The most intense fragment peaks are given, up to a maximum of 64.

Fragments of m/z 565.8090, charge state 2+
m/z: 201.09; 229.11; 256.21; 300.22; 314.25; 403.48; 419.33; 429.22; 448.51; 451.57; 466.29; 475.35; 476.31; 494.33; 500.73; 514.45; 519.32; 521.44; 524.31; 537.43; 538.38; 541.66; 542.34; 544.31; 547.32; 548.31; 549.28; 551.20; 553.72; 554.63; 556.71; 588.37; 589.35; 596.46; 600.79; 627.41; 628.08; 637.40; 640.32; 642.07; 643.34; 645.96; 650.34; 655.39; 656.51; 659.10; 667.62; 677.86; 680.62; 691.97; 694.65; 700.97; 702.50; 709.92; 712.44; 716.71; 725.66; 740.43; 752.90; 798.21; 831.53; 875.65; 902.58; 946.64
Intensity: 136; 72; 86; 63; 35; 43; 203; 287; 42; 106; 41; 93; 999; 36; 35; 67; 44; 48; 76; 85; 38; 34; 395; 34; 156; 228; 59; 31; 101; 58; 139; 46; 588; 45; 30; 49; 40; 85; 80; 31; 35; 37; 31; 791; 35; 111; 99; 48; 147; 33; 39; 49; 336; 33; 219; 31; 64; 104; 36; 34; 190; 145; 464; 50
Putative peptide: DIAEILGYAR[Label:13C(6)15N(4)] - 0.99
PTMs: a heavy SILAC label on R10 | Formula: C44[13C]6H81N9[15N]4O16 | Precursor mass error: +2.4 ppm | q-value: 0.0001 | Taxon: Staphylococcus aureus
Fragment ions:
a2: 201.09
b2: 229.11
y2: 256.21
b3: 300.22
y3: 419.33
b4: 429.22
y4: 476.31
b5-18: 524.31
b5: 542.34
precursor-18(2+): 556.71
y5: 589.35
a6: 627.41
b6-18: 637.40
b6: 655.39
b6 isotope: 656.51
y6: 702.50
b7: 712.44
y7: 831.53
b8: 875.65
y8: 902.58
b9: 946.64

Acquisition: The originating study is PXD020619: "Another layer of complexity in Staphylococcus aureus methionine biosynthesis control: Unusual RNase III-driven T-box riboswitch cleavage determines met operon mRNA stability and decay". Sampled organism(s): Staphylococcus aureus subsp. aureus str. Newman. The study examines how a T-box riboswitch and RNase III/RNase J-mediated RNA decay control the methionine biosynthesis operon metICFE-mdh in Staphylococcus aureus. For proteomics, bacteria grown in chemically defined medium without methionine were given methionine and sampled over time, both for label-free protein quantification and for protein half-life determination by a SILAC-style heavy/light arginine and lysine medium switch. Digestion: trypsin. The method of fragmentation was CID. Fragment tolerance: 0.5 m/z.